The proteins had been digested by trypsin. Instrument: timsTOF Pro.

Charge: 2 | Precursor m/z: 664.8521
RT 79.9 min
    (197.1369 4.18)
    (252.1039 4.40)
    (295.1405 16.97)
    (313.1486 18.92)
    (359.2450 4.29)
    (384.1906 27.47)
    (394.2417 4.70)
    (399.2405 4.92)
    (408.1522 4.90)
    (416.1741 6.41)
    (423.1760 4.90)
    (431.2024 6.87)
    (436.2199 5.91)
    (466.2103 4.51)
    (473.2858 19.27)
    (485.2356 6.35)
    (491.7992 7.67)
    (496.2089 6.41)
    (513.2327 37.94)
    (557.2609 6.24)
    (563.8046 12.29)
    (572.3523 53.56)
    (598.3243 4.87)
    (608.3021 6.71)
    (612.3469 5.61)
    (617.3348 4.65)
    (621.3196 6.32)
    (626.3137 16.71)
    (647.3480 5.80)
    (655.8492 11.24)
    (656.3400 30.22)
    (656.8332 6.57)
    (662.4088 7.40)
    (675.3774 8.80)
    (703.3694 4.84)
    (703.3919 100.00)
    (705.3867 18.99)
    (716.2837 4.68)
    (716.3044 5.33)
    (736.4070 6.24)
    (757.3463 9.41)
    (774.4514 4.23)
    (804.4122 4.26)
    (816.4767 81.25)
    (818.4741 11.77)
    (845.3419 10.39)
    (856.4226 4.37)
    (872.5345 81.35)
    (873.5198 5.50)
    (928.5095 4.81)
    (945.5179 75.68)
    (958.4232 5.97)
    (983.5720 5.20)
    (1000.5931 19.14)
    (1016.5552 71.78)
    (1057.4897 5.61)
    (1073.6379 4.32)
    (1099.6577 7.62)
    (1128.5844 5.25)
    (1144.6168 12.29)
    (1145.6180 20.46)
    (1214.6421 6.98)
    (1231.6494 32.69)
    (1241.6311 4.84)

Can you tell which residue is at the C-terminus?
Arginine (R).

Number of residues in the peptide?
12 amino acid residues.

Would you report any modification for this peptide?
No, nothing to report.

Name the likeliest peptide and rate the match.
PSQAEIMVNALR
Assignment confidence: confident, 99%

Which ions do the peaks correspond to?
703.3919 y6; 816.4767 y7; 945.5179 y8; 1016.5552 y9; 572.3523 y5; 513.2327 b5; 1231.6494 y11; 656.3400 parent-17^2; 384.1906 b4; 473.2858 y4; 313.1486 b3; 295.1405 b3-18; 626.3137 b6; 563.8046 y10-18^2; 1144.6168 y10; 655.8492 parent-18^2; 608.3021 b6-18; 496.2089 b5-17; 485.2356 a5; 598.3243 a6; 856.4226 b8; 359.2450 y3

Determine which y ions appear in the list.
y3, y4, y5, y6, y7, y8, y9, y10 and y11.